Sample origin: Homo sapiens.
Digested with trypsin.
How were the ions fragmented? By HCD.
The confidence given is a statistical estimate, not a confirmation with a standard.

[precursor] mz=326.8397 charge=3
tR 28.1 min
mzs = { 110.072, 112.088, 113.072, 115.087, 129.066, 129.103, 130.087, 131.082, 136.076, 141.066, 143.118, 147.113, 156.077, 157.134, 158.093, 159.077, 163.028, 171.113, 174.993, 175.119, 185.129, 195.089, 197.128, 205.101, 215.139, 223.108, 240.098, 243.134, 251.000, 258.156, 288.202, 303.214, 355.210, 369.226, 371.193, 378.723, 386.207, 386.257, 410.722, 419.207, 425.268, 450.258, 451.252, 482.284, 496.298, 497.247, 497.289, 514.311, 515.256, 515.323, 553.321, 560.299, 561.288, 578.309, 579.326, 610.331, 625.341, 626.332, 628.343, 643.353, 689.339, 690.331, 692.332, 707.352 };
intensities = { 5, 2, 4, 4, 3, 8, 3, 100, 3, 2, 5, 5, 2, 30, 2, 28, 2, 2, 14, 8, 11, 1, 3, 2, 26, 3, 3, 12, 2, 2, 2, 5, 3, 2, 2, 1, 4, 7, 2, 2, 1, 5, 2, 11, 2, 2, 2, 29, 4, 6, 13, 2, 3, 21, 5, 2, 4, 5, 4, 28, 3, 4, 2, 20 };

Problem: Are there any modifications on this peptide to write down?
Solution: The answer is yes: oxidation on M6.

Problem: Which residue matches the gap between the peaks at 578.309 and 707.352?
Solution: Subtraction gives 129.043, which matches the residue mass of glutamate (E) (129.043).

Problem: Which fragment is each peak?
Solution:
147.113  y1
303.214  y2
578.309  y4
707.352  y5
410.722  y6++
159.077  b2
129.103  y1-H2O
130.087  y1-NH3
514.311  y4-CH4SO
560.299  y4-H2O
561.288  y4-NH3
643.353  y5-CH4SO
689.339  y5-H2O
690.331  y5-NH3
378.723  y6-CH4SO++
141.066  b2-H2O
131.082  a2
371.193  int(LEQ)
112.088  imm R-NH3

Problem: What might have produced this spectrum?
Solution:
1) SALEQM[+15.9949]RK (confidence 99%)

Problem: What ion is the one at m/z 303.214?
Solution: That's y2 at m/z 303.214, in other words the last 2 residues (RK), charge 1+.

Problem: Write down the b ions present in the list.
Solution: b2.